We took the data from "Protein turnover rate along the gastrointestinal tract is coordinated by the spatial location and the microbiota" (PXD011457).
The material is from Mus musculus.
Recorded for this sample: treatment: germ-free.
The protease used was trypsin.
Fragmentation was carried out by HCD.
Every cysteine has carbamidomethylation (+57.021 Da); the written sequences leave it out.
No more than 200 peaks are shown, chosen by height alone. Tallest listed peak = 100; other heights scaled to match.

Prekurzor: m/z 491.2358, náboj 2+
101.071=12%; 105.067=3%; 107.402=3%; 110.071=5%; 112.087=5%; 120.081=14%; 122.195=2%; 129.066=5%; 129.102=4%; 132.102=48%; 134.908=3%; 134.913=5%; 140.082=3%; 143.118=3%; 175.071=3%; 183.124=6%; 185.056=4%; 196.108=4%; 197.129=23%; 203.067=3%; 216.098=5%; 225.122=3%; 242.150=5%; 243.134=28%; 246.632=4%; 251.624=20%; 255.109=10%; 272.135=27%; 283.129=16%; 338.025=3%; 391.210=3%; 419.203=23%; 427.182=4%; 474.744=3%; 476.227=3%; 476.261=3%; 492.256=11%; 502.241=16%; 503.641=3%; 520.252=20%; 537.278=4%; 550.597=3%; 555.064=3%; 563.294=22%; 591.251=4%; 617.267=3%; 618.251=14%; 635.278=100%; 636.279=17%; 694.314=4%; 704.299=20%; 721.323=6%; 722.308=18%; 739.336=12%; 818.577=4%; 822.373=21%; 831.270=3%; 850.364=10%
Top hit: RDFTDSQL
How sure: 0.99
Calculated monoisotopic mass: 980.4563 Da
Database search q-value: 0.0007
Protein: Transgelin (Tagln, P37804)
Organism: Mus musculus
Measured neutral mass: 980.457 Da
Order not shown by the fragments: R1-D2
Peak labels: 132.102 [y1], 272.135 [b2], 419.203 [b3], 520.252 [b4], 635.278 [b5], 722.308 [b6], 850.364 [b7], 242.150 [y2-H2O], 243.134 [y2-NH3], 255.109 [b2-NH3], 502.241 [b4-H2O], 251.624 [b4-H2O^2+], 617.267 [b5-H2O], 618.251 [b5-NH3], 704.299 [b6-H2O], 391.210 [a3], 492.256 [a4], 694.314 [a6], 822.373 [a7], 175.071 [int(DS-CO)], 185.056 [int(DS-H2O)], 203.067 [int(DS)], 216.098 [int(SQ)], 101.071 [immonium Q], 112.087 [immonium R-NH3], 120.081 [immonium F], 636.279 [b5 isotope]